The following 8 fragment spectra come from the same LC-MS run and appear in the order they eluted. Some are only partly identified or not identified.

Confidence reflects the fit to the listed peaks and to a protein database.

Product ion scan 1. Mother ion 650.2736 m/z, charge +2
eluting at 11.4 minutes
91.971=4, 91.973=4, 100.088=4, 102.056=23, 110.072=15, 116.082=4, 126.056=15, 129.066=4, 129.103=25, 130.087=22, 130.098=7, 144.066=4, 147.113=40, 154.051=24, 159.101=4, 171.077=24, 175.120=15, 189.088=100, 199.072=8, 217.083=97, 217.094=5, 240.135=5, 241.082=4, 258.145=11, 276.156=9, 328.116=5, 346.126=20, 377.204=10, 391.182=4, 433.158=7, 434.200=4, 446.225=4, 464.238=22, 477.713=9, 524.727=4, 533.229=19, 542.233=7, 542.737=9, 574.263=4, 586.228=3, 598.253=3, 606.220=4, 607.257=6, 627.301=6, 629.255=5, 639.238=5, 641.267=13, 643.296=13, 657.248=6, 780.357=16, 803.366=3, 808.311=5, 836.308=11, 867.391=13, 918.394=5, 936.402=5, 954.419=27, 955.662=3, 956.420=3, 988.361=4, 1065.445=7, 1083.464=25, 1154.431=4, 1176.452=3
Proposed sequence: no peptide assigned

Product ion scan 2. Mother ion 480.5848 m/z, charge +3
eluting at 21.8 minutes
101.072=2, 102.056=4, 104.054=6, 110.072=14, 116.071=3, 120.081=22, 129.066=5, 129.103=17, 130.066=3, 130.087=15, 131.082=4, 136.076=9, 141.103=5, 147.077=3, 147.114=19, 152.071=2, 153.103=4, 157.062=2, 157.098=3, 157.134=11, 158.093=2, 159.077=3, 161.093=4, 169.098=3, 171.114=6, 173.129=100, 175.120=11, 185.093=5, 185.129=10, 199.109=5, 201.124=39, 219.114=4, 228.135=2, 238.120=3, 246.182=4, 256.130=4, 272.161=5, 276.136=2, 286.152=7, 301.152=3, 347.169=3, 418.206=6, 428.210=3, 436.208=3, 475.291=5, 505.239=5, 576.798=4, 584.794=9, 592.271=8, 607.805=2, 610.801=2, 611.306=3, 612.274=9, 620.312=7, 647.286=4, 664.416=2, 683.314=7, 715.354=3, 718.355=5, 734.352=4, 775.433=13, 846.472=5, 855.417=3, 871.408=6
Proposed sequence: SLAPSIH[+15.9949]GHDYVK
Match confidence: doubtful, 35%
Other possibilities: SLAPSIHGH[+15.9949]DYVK - doubtful, 25%; SLAP[+15.9949]SIHGHDYVK - doubtful, 10%
The site of the modification is ambiguous.
Identified fragments (top candidate): a2+ = 173.129, b2+ = 201.124, y1+ = 147.114, y1-H2O+ = 129.103, y1-NH3+ = 130.087, H immonium = 110.072, internal LA-CO = 157.134, internal LA = 185.129, y10++ = 584.794, Y immonium = 136.076, y11++ = 620.312, y7+ = 871.408, internal AP-CO = 141.103, y6+ = 718.355, internal PS = 185.093, b3+ = 272.161, y2+ = 246.182, internal APS = 256.130, internal PS-CO = 157.098, y7++ = 436.208, internal APS-H2O = 238.120, internal AP = 169.098, y11-H2O++ = 611.306

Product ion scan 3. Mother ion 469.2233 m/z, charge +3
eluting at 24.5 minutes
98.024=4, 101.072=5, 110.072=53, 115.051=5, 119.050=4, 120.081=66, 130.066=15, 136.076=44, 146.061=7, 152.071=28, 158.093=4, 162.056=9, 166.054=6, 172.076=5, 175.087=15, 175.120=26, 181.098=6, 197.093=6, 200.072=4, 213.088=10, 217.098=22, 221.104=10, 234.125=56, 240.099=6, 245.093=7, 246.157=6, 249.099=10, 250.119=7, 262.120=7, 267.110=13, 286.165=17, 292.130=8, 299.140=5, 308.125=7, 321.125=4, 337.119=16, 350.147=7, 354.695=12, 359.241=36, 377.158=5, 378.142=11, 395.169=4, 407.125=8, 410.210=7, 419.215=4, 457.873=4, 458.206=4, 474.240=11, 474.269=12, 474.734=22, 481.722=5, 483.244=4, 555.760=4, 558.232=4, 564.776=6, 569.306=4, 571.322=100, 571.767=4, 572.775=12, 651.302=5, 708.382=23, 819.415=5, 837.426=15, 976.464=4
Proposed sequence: no reliable match

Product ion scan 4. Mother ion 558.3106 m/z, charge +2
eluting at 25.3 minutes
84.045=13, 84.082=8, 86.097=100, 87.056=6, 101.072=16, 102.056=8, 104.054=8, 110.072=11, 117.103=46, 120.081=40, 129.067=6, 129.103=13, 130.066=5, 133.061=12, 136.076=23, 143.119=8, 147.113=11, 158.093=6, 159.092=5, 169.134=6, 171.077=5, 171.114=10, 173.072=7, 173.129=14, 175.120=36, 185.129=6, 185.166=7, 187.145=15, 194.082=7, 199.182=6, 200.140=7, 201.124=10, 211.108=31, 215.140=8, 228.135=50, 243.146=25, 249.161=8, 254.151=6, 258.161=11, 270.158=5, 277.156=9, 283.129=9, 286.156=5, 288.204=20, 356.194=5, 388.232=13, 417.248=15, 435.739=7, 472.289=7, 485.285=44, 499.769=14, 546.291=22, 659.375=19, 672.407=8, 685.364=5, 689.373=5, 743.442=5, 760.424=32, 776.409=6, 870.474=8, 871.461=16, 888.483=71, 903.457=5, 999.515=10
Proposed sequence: VQQTLEELR
Match confidence: confident, 99%
Mods: none
Precursor mass error: +7.5 ppm
Share of listed intensity explained: 54%
Identified fragments: L/I immonium = 86.097, y7+ = 888.483, b2+ = 228.135, y1+ = 175.120, y6+ = 760.424, b2-NH3+ = 211.108, y4+ = 546.291, y2+ = 288.204, y5+ = 659.375, Q immonium = 101.072, y7-NH3+ = 871.461, internal TL-CO = 187.145, y3+ = 417.248, y8-H2O++ = 499.769, E-H2O immonium = 84.045, y8-NH3+ = 999.515, E immonium = 102.056, y7-H2O+ = 870.474, internal TL = 215.140, y7-H2O++ = 435.739, a2+ = 200.140, y1-NH3+ = 158.093, b3+ = 356.194

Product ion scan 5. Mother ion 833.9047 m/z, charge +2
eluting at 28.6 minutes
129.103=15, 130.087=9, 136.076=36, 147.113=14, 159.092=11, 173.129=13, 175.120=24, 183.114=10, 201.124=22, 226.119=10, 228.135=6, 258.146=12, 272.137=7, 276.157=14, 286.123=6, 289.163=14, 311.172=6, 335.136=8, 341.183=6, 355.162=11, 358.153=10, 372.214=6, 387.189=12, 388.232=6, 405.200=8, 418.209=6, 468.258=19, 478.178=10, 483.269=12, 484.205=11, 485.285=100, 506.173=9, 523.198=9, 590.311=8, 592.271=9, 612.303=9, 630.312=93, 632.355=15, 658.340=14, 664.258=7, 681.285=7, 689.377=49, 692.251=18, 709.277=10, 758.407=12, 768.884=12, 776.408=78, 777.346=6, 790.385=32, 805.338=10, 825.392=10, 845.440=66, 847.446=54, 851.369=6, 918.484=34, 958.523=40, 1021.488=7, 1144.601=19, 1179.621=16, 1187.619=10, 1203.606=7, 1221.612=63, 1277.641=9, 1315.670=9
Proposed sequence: MGYGNWISKPQEEK
Match confidence: confident, 99%
Mods: none
Precursor mass error: +7.6 ppm
Share of listed intensity explained: 42%
Identified fragments: y5+ = 630.312, y7+ = 845.440, y8+ = 958.523, Y immonium = 136.076, y9+ = 1144.601, b6-NH3+ = 692.251, y1-H2O+ = 129.103, y11++ = 658.340, y1+ = 147.113, y2+ = 276.157, y3-H2O+ = 387.189, y2-H2O+ = 258.146, y6+ = 758.407, internal PQEE = 484.205, W immonium = 159.092, internal PQE = 355.162, b6+ = 709.277, precursor-NH3++ = 825.392, b7-NH3+ = 805.338, internal GNW = 358.153, y11+ = 1315.670, y5-H2O+ = 612.303, b5-NH3+ = 506.173, b5+ = 523.198, y1-NH3+ = 130.087, y3+ = 405.200, internal YGN = 335.136, a6+ = 681.285

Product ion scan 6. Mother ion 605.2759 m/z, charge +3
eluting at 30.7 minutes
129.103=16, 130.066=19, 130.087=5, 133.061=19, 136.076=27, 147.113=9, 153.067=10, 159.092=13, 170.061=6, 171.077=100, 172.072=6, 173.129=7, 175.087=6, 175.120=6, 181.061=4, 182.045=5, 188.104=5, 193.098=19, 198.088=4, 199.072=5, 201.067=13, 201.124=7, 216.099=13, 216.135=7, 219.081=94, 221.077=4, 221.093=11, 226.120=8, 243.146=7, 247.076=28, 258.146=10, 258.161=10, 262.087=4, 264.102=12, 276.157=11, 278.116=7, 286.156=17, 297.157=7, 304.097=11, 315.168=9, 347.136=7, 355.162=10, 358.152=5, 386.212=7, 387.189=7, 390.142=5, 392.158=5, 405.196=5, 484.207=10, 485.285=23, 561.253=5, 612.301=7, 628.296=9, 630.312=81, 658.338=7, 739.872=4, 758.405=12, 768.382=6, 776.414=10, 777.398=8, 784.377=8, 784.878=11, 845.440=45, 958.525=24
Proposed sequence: DMGYGNW[+31.9898]ISKPQEEK
Match confidence: tentative, 50%
Other possibilities: DM[+31.9898]GYGNWISKPQEEK - doubtful, 10%
The site of the modification is ambiguous.
Identified fragments (top candidate): a2+ = 219.081, y5+ = 630.312, y7+ = 845.440, b2+ = 247.076, Y immonium = 136.076, y8+ = 958.525, internal GY-CO = 193.098, y1-H2O+ = 129.103, W immonium = 159.092, y6+ = 758.405, y13++ iso1 = 784.878, internal GY = 221.093, b3+ = 304.097, y2+ = 276.157, internal PQE = 355.162, y2-H2O+ = 258.146, internal PQEE = 484.207, y1+ = 147.113, internal PQ = 226.120, y13++ = 784.377, y3-H2O+ = 387.189, y5-H2O+ = 612.301, internal IS = 201.124, internal IS-CO = 173.129, internal SK = 216.135, internal GYG = 278.116, internal GN = 172.072, y1-NH3+ = 130.087, internal GYGN = 392.158, internal GNW[+31.9898] = 390.142, y3+ = 405.196

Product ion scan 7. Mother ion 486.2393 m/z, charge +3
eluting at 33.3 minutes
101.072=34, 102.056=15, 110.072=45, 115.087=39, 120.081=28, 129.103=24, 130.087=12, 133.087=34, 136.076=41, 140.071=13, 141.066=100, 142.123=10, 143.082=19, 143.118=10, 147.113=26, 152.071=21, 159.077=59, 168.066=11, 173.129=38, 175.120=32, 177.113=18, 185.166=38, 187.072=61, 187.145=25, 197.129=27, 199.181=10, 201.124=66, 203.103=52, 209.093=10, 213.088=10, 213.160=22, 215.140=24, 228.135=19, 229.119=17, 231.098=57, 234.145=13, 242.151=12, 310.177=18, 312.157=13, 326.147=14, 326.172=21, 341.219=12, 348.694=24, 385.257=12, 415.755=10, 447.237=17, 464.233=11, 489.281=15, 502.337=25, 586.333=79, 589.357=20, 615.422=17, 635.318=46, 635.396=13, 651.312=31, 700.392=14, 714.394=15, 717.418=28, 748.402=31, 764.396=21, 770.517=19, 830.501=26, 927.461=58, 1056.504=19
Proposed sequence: no reliable match

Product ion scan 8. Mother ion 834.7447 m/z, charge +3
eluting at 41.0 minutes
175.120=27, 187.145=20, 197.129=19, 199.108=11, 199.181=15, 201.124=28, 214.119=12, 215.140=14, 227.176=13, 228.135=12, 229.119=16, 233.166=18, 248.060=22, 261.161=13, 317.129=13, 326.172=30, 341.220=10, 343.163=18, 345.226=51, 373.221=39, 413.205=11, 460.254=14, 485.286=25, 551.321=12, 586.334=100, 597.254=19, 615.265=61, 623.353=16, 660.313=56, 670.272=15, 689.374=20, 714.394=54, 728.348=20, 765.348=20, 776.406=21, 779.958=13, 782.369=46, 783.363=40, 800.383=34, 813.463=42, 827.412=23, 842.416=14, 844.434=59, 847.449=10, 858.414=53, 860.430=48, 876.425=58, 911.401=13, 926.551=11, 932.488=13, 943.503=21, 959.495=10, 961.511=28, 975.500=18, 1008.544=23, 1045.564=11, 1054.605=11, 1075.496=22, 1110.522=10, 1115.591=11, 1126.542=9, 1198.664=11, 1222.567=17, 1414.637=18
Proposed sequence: VENGEGTIPVESSDIVPTW[+31.9898]DGIR
Match confidence: doubtful, 30%
Identified fragments: internal PVESSD = 615.265, y7+ = 876.425, y5-H2O+ = 660.313, y7-H2O+ = 858.414, y3+ = 345.226, b8-H2O+ = 782.369, b8-NH3+ = 783.363, b8+ = 800.383, internal PVE = 326.172, a2+ = 201.124, y1+ = 175.120, b3+ = 343.163, y8+ = 975.500, b14+ = 1414.637, b2+ = 229.119, b7-NH3+ = 670.272, y4+ = 460.254, internal PVES = 413.205

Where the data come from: Source species: Homo sapiens. Chromatin-enriched fractions, benzonase-solubilised, GFP-Trap pull-down 1 h after UV-C (20 J/m2) or mock; on-bead trypsin digestion, C18 StageTip desalting; EASY-nLC 1000 C18 nanoLC, Q Exactive positive-mode top-7 DDA, label-free quantification in MaxQuant. Experimental condition: strain: U2OS Flp-In/T-REx; material: cells, chromatin-enriched fraction; treatment: UV-C irradiation; dose: 20 J/m2; time: 1 h after UV; medium: DMEM with 10% fetal bovine serum. enzyme=trypsin. Acquired on Q Exactive with HCD.